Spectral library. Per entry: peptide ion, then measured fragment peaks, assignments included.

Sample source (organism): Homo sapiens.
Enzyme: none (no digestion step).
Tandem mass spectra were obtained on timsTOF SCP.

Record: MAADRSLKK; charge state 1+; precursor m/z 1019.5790
• mz=203.086 int=66 b2
• mz=284.969 int=50
• mz=288.151 int=69
• mz=296.142 int=72
• mz=360.189 int=43
• mz=371.176 int=46
• mz=381.225 int=59
• mz=389.155 int=34 b4
• mz=413.175 int=49
• mz=417.257 int=64
• mz=423.237 int=52
• mz=431.217 int=63
• mz=443.299 int=60
• mz=461.176 int=30
• mz=476.330 int=44
• mz=485.233 int=69
• mz=485.319 int=56 int RSLK
• mz=512.200 int=61
• mz=519.311 int=33
• mz=521.339 int=18
• mz=529.226 int=18
• mz=532.247 int=58
• mz=545.251 int=138 b5
• mz=546.267 int=22
• mz=558.296 int=68
• mz=569.249 int=71
• mz=570.086 int=63
• mz=585.306 int=33
• mz=591.271 int=57
• mz=596.754 int=30
• mz=612.262 int=60
• mz=620.332 int=47
• mz=631.428 int=679 y5
• mz=632.284 int=63 b6
• mz=641.314 int=47
• mz=641.416 int=101
• mz=677.299 int=58
• mz=682.190 int=25
• mz=700.352 int=66
• mz=707.045 int=49
• mz=719.361 int=63
• mz=747.379 int=35
• mz=767.264 int=47
• mz=777.430 int=54
• mz=778.259 int=46
• mz=780.381 int=32
• mz=791.404 int=25
• mz=814.186 int=108
• mz=824.343 int=16
• mz=857.473 int=50
• mz=871.511 int=44 y8-NH3
• mz=873.463 int=471 b8
• mz=874.261 int=12
• mz=888.542 int=116 y8
• mz=890.444 int=72
• mz=891.474 int=999
• mz=905.257 int=50
• mz=914.525 int=65
• mz=956.568 int=67
• mz=977.546 int=194
• mz=980.098 int=40
• mz=983.535 int=43
• mz=985.332 int=57
• mz=990.526 int=54
• mz=1001.576 int=92 precursor-H2O
• mz=1002.565 int=491
• mz=1004.554 int=211
• mz=1017.444 int=31
• mz=1021.710 int=73
• mz=1022.365 int=47
• mz=1022.921 int=53
• mz=1027.039 int=40
• mz=1028.850 int=36
• mz=1042.708 int=38
Estimated probability: 99%